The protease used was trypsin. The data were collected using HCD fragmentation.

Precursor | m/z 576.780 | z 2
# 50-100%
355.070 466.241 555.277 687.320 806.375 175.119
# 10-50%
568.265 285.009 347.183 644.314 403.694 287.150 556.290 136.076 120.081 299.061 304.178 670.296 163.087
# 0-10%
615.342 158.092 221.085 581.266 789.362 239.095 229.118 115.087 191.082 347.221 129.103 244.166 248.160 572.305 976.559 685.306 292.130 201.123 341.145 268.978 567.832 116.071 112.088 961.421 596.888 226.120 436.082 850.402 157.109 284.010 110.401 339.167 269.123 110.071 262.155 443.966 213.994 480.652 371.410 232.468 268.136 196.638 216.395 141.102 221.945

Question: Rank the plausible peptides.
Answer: [Carbamyl]-FRPQDYQR
P(correct): 0.98

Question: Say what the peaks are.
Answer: 466.24 y3; 687.32 b5; 806.38 y6; 175.12 y1; 568.27 prec-NH3²⁺; 347.18 b2; 403.69 y6²⁺; 136.08 immonium Y; 120.08 immonium F; 670.30 b5-NH3; 163.09 a1; 158.09 y1-NH3; 581.27 y4; 789.36 y6-NH3; 191.08 b1; 292.13 int(YQ); 341.15 int(PQD); 112.09 immonium R-NH3; 961.42 b7-NH3; 226.12 int(PQ); 157.11 y1-H2O